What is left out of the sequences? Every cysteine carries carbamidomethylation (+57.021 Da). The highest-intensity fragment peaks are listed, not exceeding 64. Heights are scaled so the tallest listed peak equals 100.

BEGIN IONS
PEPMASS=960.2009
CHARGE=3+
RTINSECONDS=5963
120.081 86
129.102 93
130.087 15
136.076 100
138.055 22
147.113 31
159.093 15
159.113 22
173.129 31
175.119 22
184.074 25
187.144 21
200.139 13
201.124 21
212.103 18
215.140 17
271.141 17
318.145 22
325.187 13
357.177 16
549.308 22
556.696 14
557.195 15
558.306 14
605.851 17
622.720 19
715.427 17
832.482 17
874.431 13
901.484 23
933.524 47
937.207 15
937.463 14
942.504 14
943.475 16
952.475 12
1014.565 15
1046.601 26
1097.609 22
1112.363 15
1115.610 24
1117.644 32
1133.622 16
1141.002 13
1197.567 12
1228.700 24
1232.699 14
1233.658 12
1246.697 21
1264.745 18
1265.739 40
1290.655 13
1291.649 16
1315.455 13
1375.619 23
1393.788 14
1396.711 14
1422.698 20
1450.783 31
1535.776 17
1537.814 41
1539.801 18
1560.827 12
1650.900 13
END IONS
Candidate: KLTGMAIADITLLSGFEALTTDLDKLK
Estimated probability: 0.99
Modified residues: none
Elemental formula: C129H220N30O41S
Theoretical neutral mass: 2877.5773 Da
Precursor mass error: +1.2 ppm
Explained intensity: 43%
Backbone bonds with an ion: 13 of 26
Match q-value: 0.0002
Neutral mass: 2877.581 Da
Explained peaks: 147.113 is y1; 832.482 is y7; 933.524 is y8; 1046.601 is y9; 1117.644 is y10; 1246.697 is y11; 1450.783 is y13; 1537.814 is y14; 1650.900 is y15; 715.427 is b7; 901.484 is b9; 1014.565 is b10; 1115.610 is b11; 558.306 is b11²⁺; 1228.700 is b12; 129.102 is y1-H2O; 130.087 is y1-NH3; 1097.609 is b11-H2O; 549.308 is b11-H2O²⁺; 605.851 is b12-H2O²⁺; 120.081 is F immonium

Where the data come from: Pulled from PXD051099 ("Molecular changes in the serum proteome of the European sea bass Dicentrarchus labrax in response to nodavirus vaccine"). Biological source: Dicentrarchus labrax. Experimental condition: material: blood serum. Protein cleavage by trypsin. Data were collected on Orbitrap Exploris 480.